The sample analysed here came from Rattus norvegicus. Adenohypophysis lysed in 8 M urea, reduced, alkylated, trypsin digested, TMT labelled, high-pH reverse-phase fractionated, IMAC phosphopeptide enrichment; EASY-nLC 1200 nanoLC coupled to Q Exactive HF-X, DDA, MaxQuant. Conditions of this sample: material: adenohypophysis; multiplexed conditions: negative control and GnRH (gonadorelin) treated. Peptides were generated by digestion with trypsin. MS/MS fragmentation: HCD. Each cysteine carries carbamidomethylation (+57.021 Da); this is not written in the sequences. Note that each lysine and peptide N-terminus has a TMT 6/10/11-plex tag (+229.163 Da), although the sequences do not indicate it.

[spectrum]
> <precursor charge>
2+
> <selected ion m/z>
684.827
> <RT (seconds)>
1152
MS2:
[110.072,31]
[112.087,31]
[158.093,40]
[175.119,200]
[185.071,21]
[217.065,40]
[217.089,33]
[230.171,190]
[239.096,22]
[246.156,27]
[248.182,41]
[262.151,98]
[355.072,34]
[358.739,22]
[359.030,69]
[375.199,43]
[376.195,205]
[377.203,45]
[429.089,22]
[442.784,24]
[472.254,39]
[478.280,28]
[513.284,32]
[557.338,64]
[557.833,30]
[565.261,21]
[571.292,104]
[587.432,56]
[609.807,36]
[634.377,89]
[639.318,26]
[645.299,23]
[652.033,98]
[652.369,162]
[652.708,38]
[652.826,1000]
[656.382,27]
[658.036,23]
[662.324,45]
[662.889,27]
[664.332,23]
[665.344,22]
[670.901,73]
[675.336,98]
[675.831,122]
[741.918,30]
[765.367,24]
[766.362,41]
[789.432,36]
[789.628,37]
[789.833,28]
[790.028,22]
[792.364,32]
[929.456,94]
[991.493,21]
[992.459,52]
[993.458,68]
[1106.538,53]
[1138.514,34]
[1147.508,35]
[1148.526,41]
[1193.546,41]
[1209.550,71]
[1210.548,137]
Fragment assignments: 652.826: p-CH4SO²⁺ | 376.195: y4 | 175.119: y1 | 230.171: intact tag | 675.831: p-H2O²⁺ | 929.456: b7-CH4SO | 993.458: b7 | 992.459: y10 | 377.203: b1 | 158.093: y1-NH3 | 792.364: y8 | 112.087: imm(R-NH3) | 645.299: y7
Peptide call: M(+15.99)AEFGPDSGGR - high, 99%
Elemental formula: C54[13C]4H90N15[15N]O20S
Calculated monoisotopic mass: 1367.6343 Da